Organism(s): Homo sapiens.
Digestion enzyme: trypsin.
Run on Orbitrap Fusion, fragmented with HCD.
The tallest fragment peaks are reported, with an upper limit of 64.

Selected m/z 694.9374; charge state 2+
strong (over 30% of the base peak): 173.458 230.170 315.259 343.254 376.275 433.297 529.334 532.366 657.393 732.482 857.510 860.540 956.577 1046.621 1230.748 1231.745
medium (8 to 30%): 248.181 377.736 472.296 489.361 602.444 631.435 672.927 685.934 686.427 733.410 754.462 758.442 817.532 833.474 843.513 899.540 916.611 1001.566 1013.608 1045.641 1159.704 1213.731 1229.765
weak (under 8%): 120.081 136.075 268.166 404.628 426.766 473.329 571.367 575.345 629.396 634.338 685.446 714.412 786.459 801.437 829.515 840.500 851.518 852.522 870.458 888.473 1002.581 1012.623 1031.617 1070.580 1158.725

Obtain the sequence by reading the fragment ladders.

Precursor at m/z 694.9374 and 2+, hence neutral mass 1387.860 Da.

y ions in order from the C-terminus, measured from water plus a proton (19.018):
y1 376.275: +357.257 = K(+229.16)
y2 433.297: +57.022 = G
y3 532.366: +99.069 = V
y4 631.435: +99.069 = V
y5 732.482: +101.047 = T
y6 860.540: +128.058 = Q
y7 1046.621: +186.081 = W
Remaining mass between the last y ion and MH+: 342.25 = L/I with the terminal +229.16

b-ion series, N-terminus onward, starting at 1.007 (a proton):
b1 343.254: +342.247 = L/I with the terminal +229.16
b2 529.334: +186.080 = W
b3 657.393: +128.059 = Q
b4 758.442: +101.049 = T
b5 857.510: +99.068 = V
b6 956.577: +99.067 = V
b7 1013.608: +57.031 = G
From: last b ion; to: whole peptide (MH+ - H2O); difference: 357.25 = K(+229.16)

The matched sequence, [+229.1629]-LWQTVVGK[+229.1629], has a theoretical mass of 1387.859 Da. The steps do not tell L from I, so the letters chosen there are not shown by the ladders.

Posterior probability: 0.99
Fragment ions:
mz,ion
230.170,tag ion
315.259,a1
343.254,b1
376.275,y1
433.297,y2
529.334,b2
532.366,y3
629.396,a3
631.435,y4
657.393,b3
685.934,p-H2O(2+)
686.427,p-NH3(2+)
732.482,y5
758.442,b4
829.515,a5
843.513,y6-NH3
857.510,b5
860.540,y6
956.577,b6
1013.608,b7
1046.621,y7